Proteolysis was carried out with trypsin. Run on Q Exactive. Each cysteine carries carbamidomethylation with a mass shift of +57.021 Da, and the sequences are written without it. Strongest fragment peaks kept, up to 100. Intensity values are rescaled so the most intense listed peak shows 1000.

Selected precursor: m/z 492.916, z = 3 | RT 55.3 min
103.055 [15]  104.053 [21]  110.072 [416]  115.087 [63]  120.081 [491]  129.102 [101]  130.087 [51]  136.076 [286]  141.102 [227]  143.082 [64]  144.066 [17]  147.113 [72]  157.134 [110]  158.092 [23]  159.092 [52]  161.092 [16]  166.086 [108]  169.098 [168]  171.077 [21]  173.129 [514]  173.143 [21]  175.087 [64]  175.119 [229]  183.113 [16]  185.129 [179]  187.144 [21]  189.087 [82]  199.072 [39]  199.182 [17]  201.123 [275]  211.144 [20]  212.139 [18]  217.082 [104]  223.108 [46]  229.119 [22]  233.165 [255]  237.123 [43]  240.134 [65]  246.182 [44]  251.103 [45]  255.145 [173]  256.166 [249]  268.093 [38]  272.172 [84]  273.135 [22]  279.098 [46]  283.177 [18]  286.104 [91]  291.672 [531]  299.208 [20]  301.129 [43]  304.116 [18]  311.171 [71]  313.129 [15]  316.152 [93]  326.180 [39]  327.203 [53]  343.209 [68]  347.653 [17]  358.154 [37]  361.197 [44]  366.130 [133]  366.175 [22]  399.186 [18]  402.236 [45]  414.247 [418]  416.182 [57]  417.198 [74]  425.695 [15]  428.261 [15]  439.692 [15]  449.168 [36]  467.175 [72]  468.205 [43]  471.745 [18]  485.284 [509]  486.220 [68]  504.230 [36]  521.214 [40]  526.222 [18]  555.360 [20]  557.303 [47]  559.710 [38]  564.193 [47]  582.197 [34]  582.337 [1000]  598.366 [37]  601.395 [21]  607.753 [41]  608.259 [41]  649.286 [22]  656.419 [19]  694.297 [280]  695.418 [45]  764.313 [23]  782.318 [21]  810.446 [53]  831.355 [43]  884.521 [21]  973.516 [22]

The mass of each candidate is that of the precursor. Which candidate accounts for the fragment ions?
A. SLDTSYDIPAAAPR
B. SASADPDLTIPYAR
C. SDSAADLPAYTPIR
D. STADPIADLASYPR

The answer is A, SLDTSYDIPAAAPR. How many b and y ions does each candidate match? 15 for A, 1 for B, 1 for C and 3 for D.

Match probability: 99%
What each peak is: 175.119: y1 +R; 272.172: y2 +P; 343.209: y3 +A; 414.247: y4 +A; 485.284: y5 +A; 582.337: y6 +P; 291.672: y6^2+; 695.418: y7 +I; 810.446: y8 +D; 973.516: y9 +Y; 201.123: b2 +SL; 316.152: b3 +D; 417.198: b4 +T; 504.230: b5 +S; 782.318: b7 +YD; 158.092: y1-NH3; 255.145: y2-NH3; 326.180: y3-NH3; 183.113: b2-H2O; 399.186: b4-H2O; 486.220: b5-H2O; 649.286: b6-H2O; 764.313: b7-H2O; 173.129: a2; 115.087: internal AA-CO; 141.102: internal PA-CO; 143.082: internal AA; 161.092: internal TS-CO; 169.098: internal PA; 171.077: internal TS-H2O; 189.087: internal TS; 199.072: internal DT-H2O; 211.144: internal IP; 217.082: internal DT; 223.108: internal SY-CO; 229.119: internal LD; 240.134: internal PAA; 251.103: internal SY; 279.098: internal YD; 286.104: internal DTS-H2O; 304.116: internal DTS; 311.171: internal PAAA; 366.130: internal SYD; 467.175: internal DTSY; 136.076: immonium Y